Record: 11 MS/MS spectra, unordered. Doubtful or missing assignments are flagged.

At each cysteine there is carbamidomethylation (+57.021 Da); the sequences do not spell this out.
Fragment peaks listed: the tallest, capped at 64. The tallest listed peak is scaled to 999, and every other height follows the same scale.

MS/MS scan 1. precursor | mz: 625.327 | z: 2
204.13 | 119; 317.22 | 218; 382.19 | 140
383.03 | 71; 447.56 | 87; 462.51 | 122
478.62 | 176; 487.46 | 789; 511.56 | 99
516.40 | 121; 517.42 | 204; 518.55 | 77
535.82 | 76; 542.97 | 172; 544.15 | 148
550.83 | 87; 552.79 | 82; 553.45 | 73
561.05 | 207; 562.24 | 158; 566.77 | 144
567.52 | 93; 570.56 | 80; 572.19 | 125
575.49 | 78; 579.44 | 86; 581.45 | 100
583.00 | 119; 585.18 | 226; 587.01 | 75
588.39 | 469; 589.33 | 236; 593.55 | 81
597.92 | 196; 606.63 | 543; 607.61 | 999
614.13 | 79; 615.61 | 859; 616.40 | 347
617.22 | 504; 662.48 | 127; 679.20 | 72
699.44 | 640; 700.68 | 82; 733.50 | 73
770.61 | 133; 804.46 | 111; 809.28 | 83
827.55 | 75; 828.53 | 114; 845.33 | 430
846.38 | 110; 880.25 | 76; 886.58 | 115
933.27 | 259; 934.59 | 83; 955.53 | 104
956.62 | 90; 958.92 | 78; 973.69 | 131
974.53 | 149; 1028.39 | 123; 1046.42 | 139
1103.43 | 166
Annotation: no ion series assigned
Proposed sequence: unassigned

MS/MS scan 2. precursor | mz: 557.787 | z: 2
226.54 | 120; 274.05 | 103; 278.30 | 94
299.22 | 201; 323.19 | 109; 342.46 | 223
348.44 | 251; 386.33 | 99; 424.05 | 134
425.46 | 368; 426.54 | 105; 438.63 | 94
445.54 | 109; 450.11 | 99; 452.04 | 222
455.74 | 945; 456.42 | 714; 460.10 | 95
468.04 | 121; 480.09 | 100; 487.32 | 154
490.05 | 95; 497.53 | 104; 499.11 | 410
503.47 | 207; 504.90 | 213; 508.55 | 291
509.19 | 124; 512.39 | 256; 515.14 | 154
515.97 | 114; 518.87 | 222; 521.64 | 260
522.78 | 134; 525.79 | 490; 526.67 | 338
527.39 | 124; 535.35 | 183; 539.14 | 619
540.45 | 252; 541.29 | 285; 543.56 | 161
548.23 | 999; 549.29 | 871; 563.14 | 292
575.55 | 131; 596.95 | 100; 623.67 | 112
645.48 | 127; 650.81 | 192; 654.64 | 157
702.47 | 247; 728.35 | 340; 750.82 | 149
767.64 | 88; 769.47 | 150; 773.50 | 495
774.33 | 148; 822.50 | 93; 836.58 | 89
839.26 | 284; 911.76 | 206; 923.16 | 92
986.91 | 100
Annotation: y7 (645.48) | y8 +G (702.47) | y9 +A (773.50) | y10 2+ +H (455.74) | b6 (541.29) | y9 isotope (774.33)
Proposed sequence: M[+15.9949]GHAGAIISGGK (80%)

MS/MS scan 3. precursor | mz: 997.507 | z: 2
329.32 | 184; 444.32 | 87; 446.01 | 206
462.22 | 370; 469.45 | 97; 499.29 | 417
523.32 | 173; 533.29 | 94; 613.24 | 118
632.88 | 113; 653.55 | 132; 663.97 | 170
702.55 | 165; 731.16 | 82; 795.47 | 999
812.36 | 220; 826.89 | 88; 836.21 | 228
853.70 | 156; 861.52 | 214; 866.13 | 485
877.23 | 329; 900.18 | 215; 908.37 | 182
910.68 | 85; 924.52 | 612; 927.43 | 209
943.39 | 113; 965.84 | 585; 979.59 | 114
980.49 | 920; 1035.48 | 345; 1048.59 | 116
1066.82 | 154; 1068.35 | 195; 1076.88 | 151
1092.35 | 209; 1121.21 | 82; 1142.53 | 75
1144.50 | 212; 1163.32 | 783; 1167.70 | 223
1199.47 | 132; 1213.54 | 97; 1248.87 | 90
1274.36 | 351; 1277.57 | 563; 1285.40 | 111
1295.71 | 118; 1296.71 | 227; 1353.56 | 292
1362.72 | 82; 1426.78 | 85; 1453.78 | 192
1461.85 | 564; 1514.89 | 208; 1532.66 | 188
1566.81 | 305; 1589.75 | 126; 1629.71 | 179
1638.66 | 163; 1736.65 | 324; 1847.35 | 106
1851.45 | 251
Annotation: y4 (462.22) | y5 +A (533.29) | y7 +YV (795.47) | y8 +L (908.37) | y10 +AS (1066.82) | b12 (1199.47) | b13 +Y (1362.72) | b14 +V (1461.85) | b15 +A (1532.66) | y4-H2O (444.32) | y10-H2O (1048.59) | b6-NH3 (613.24) | b8-NH3 (812.36) | b15-H2O (1514.89) | b3 or y3-H2O (329.32)
Proposed sequence: NDVTLSAQVASLYVADAEK (75%)

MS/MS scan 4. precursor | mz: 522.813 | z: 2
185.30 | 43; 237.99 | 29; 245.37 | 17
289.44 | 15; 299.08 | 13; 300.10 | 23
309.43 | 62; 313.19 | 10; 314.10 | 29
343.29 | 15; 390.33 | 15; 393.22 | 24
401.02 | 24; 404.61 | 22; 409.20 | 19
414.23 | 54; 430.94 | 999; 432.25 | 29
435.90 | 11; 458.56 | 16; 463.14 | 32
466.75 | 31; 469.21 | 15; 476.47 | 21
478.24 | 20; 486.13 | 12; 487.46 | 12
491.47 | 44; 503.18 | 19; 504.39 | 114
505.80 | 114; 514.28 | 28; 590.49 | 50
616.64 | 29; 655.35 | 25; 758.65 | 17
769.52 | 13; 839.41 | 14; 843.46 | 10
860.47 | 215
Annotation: no ion series assigned
Proposed sequence: unidentified

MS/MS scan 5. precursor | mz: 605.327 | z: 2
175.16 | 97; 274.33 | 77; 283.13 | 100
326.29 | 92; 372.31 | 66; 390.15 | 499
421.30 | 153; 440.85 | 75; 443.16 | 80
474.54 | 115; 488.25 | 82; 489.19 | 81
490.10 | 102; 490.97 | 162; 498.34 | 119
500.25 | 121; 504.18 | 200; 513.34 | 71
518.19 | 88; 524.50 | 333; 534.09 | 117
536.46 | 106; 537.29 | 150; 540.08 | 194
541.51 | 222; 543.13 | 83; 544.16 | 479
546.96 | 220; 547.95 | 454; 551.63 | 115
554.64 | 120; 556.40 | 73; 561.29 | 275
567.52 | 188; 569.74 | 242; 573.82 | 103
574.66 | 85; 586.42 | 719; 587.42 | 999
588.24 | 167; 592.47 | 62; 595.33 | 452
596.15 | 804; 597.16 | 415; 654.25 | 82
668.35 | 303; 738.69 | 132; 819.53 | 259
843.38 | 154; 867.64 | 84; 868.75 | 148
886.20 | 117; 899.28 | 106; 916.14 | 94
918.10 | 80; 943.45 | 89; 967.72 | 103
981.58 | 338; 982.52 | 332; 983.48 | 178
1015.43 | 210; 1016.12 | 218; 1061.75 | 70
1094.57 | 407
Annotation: no ion series assigned
Proposed sequence: no reliable match

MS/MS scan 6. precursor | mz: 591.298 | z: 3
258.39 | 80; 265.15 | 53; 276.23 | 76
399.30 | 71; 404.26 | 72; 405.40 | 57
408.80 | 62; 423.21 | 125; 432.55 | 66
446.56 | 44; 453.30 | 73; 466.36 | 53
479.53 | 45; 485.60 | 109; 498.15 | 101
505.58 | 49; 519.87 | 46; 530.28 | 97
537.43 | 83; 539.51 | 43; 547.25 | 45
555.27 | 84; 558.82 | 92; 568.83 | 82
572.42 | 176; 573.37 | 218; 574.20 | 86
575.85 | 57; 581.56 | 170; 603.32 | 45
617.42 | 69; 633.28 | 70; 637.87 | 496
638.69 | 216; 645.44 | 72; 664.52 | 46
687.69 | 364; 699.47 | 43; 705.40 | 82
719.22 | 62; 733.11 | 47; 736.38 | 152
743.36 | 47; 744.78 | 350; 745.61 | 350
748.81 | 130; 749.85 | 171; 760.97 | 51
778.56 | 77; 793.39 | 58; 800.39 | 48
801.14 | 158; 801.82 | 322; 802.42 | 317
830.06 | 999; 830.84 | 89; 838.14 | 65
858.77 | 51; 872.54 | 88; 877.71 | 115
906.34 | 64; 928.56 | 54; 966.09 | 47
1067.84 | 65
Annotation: y2 +EK (276.23) | y9 2+ (558.82) | y11 2+ +AS (637.87) | y12 2+ +V (687.69) | y13 2+ +D (744.78) | y14 2+ +L (801.82) | y15 2+ +G (830.06) | b4 (399.30) | b5 +V (498.15) | b8 +ASS (743.36) | b9 +E (872.54) | b14 2+ (748.81) | y5-H2O (572.42) | y5-NH3 (573.37) | y5-NH3 isotope (574.20)
Proposed sequence: IGLDVASSEFYKADEK (98%)

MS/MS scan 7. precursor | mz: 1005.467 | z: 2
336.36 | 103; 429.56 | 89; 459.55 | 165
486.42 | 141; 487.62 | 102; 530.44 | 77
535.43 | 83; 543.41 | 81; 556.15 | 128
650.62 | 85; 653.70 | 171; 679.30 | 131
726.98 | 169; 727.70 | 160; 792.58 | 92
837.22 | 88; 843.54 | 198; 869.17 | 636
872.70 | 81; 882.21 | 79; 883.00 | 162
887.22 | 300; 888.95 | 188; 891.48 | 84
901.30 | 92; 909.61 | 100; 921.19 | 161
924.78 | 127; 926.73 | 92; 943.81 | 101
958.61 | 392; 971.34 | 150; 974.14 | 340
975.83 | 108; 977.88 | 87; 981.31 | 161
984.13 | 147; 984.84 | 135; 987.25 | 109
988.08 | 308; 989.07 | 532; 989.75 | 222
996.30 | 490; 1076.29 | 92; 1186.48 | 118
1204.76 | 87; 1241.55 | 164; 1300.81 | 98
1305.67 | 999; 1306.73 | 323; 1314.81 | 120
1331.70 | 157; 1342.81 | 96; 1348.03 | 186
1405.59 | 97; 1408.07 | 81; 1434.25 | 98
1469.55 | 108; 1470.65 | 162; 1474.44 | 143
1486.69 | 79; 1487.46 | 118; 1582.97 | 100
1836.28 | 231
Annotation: no ion series assigned
Proposed sequence: no confident match

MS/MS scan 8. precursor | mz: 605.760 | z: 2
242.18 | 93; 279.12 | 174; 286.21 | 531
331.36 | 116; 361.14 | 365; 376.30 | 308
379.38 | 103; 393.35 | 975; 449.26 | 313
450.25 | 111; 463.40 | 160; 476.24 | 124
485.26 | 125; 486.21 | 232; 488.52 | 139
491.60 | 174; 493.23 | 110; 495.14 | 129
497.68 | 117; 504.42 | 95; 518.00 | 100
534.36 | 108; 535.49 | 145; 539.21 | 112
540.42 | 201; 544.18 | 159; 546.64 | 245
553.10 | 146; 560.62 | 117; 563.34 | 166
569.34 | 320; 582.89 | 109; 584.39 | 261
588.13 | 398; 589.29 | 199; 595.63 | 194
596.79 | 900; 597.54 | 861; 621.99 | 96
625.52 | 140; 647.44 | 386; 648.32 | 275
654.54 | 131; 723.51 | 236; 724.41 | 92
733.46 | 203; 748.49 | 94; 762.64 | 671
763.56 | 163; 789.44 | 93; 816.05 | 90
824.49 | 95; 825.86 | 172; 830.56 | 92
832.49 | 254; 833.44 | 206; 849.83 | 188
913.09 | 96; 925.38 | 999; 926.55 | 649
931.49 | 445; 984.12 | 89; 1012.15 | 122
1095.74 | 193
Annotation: y2 +WR (361.14) | y3 +D (476.24) | y5 +GN (647.44) | y6 +D (762.64) | y7 +Y (925.38) | y7 2+ (463.40) | y9 +GL (1095.74) | b3 +DGL (286.21) | b4 +Y (449.26) | parent-H2O 2+ (596.79) | b4 isotope (450.25) | y6 isotope (763.56) | y7 isotope (926.55)
Proposed sequence: DGLYDGNDWR (85%)

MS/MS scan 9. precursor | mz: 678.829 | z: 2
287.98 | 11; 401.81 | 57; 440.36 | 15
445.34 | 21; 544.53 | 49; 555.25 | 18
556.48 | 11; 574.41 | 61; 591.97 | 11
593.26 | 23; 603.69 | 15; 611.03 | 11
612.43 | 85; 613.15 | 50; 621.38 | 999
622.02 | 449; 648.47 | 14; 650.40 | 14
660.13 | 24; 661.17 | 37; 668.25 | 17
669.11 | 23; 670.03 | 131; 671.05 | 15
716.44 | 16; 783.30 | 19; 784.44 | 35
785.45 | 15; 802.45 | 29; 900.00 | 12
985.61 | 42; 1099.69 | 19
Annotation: y3 +NRR (445.34) | y4 +E (574.41) | y6 +ID (802.45) | y6 2+ (401.81) | y9 2+ +GID (544.53) | y11 2+ +GP (621.38) | b6 (555.25) | y6-H2O (784.44) | y11-H2O 2+ (612.43) | parent-H2O 2+ (670.03)
Proposed sequence: DGPGIDIDENRR (99%)

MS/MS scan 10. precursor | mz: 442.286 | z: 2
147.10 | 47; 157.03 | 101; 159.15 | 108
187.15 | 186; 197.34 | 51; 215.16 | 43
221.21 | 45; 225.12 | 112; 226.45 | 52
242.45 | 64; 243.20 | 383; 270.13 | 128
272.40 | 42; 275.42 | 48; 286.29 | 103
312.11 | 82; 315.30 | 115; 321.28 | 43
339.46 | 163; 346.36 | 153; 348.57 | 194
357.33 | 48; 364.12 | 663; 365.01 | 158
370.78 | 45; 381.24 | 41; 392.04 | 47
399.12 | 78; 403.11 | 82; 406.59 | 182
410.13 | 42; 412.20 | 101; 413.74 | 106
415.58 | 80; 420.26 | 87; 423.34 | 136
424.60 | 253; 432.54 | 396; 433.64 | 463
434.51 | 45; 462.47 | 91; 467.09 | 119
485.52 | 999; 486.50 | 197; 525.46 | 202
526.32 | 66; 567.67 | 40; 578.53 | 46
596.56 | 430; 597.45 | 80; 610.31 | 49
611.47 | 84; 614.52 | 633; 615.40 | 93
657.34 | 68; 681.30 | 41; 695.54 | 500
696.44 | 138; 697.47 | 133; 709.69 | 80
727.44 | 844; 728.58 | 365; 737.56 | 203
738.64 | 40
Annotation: y1 +K (147.10) | y2 +K (275.42) | y4 +PL (485.52) | y4 2+ (243.20) | y5 +E (614.52) | y6 +L (727.44) | b2 +GV (157.03) | b3 +L (270.13) | b4 +E (399.12) | b7 +PLK (737.56) | b4-H2O (381.24) | a3 (242.45) | parent-H2O 2+ (433.64) | y4 isotope (486.50) | y5 isotope (615.40) | y6 isotope (728.58) | b7 isotope (738.64)
Proposed sequence: GVLEPLKK (85%)

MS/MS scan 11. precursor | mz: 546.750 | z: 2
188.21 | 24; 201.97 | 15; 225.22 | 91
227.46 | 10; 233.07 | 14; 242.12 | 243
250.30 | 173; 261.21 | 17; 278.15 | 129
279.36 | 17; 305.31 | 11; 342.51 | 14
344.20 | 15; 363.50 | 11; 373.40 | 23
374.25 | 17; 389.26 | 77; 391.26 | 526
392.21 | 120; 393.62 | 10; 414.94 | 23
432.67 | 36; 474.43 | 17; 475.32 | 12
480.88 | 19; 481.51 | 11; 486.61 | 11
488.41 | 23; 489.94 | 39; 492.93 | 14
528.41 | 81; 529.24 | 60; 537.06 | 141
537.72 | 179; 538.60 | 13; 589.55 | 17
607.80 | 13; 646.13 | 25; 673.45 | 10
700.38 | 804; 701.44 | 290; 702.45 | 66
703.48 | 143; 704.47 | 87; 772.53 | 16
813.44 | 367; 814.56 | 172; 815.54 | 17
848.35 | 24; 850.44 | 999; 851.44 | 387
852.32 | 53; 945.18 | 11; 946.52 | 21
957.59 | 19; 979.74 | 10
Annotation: no ion series assigned
Proposed sequence: no reliable match

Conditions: The biological source of the sample is Serendipita vermifera MAFF 305830. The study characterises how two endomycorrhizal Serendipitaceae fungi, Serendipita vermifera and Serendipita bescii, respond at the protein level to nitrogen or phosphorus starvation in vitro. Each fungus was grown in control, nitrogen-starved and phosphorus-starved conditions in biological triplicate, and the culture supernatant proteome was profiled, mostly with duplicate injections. Digestion enzyme: trypsin. Fragment masses are of low resolution, good to about 0.5 m/z.